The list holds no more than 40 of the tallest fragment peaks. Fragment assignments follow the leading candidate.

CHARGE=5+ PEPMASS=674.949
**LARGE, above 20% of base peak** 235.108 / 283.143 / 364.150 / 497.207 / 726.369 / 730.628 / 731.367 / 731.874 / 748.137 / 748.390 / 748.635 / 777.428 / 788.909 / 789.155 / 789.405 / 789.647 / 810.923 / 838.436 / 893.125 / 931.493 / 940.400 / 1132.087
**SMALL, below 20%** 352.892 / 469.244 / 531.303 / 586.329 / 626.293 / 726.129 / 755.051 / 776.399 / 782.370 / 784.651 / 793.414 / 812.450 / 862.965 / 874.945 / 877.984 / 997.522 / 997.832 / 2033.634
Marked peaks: 497.21 y4, 755.05 y20+++, 838.44 y22+++, 874.95 y15++, 931.49 y16++, 940.40 y8, 1132.09 y20++
Candidate sequences:
1. AFYAELYHIISSNLEKIVNPKGEEKPSMY: weak, 60%
Observed mass: 3369.709 Da

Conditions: Sampled organism(s): Homo sapiens. Experimental condition: strain: HEK293; material: cell lysate; extract: GFP-Trap affinity pull-down. The digest was prepared with trypsin. Measured on Q Exactive HF-X (HCD).